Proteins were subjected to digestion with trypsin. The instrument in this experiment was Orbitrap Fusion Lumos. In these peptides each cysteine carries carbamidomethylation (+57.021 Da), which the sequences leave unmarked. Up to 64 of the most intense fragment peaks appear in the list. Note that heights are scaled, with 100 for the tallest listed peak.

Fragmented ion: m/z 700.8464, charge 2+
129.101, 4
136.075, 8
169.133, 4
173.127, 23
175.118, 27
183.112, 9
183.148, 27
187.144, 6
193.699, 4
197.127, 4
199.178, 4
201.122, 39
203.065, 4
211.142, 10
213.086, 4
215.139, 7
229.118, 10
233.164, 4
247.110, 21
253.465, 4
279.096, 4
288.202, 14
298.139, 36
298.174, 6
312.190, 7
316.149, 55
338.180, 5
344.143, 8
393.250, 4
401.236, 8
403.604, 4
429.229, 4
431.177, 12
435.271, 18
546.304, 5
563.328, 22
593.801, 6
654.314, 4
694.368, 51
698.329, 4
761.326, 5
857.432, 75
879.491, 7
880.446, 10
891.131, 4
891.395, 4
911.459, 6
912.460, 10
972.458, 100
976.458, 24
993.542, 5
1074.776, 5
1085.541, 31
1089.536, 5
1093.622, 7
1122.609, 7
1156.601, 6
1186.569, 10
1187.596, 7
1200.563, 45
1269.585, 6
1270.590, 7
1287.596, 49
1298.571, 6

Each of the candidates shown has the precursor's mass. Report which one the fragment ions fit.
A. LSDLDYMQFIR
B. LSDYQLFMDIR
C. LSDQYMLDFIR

Answer: A
Matched fragment ions of the b and y series: 13 for A, 7 for B and 8 for C.

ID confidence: 99%
Annotation: {"Imm-Y": 136.075, "a2": 173.127, "y1": 175.118, "b2-18": 183.112, "b2": 201.122, "SD internal": 203.065, "DL internal": 229.118, "DY internal": 279.096, "y2": 288.202, "b3-18": 298.139, "b3": 316.149, "DLD internal": 344.143, "a4": 401.236, "b4": 429.229, "SDLD internal": 431.177, "y3": 435.271, "y4-17": 546.304, "y4": 563.328, "y5": 694.368, "y6": 857.432, "y7": 972.458, "y8": 1085.541, "y9": 1200.563, "y10-18": 1269.585, "y10-18 13C": 1270.590, "y10": 1287.596}